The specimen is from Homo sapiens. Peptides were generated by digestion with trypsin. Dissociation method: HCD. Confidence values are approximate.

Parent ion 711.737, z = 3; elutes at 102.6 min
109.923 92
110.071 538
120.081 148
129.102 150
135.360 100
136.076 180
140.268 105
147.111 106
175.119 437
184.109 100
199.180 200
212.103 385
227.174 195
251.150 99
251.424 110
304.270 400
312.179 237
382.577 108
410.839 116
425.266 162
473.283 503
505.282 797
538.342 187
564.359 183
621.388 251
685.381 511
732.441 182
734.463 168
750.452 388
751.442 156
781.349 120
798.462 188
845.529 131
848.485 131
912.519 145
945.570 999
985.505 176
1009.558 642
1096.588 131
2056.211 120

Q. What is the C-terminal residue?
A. Arginine, written R.

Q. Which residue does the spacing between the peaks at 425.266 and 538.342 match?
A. The gap amounts to 113.076; the matching residue is leucine or isoleucine (L/I) at residue mass 113.084.

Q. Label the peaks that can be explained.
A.
175.119: y1 +R
312.179: y2 +H
425.266: y3 +L
538.342: y4 +L
685.381: y5 +M(ox)
798.462: y6 +I
912.519: y7 +N
1009.558: y8 +P
505.282: y8++
1096.588: y9 +S
227.174: b2 +IL
564.359: b5 +IHS
750.452: b7 +VS
734.463: y6-CH4SO
473.283: y8-CH4SO++
732.441: b7-H2O
845.529: b8-H2O
199.180: a2
184.109: internal PN-CO
212.103: internal PN
251.150: internal IH
110.071: Imm-H

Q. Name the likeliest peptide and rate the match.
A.
1) ILIHSVSLSSSPNIM(ox)LLHR (prob. 0.99)